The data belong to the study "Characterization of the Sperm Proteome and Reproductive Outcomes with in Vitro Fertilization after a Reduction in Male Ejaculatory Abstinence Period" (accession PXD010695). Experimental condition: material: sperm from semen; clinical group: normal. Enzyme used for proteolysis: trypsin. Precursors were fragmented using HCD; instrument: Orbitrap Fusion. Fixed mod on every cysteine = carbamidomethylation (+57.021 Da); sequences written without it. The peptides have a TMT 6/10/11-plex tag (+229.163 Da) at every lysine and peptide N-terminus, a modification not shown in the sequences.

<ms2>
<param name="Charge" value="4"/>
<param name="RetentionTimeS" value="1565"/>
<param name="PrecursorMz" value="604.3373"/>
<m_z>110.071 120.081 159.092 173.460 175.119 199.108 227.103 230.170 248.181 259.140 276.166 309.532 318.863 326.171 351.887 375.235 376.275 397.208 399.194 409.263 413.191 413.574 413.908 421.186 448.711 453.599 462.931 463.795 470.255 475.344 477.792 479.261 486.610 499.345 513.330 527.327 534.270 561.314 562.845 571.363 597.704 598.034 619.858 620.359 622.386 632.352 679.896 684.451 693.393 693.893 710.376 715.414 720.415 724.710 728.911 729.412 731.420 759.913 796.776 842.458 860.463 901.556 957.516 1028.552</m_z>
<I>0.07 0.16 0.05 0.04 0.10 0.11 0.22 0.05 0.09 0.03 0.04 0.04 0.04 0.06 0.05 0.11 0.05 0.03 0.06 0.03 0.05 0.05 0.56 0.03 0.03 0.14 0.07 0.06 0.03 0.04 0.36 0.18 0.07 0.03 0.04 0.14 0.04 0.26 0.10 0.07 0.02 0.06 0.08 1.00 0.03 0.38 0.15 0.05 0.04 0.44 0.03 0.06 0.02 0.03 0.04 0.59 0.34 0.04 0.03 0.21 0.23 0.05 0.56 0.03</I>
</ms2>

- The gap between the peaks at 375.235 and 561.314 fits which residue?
  The separation is 186.079, consistent with tryptophan (W) at residue mass 186.079.

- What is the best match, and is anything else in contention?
  EKTHVADFAPEVAWVTR
Confidence: 0.99
Competing matches: none in contention

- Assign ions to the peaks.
  110.07: Imm-H; 120.08: Imm-F; 159.09: Imm-W; 175.12: y1; 199.11: internal PE-CO; 227.10: internal PE; 230.17: cleaved tag; 259.14: y2-NH3; 276.17: y2; 318.86: b4(3+); 326.17: internal PEV; 351.89: b5(3+); 375.24: y3; 397.21: internal APEV; 409.26: b3(2+); 413.91: b7(3+); 462.93: b8(3+); 470.26: y8-H2O(2+); 477.79: b4(2+); 479.26: y8(2+); 486.61: b9(3+); 527.33: b5(2+); 561.31: y4; 562.85: b6(2+); 620.36: b7(2+); 632.35: y5; 693.89: b8(2+); 729.41: b9(2+); 731.42: y6; 842.46: b11(2+); 860.46: y7; 957.52: y8; 1028.55: y9

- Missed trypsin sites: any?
  1: after K2.

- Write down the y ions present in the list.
  y1, y2, y3, y4, y5, y6, y7, y8 and y9.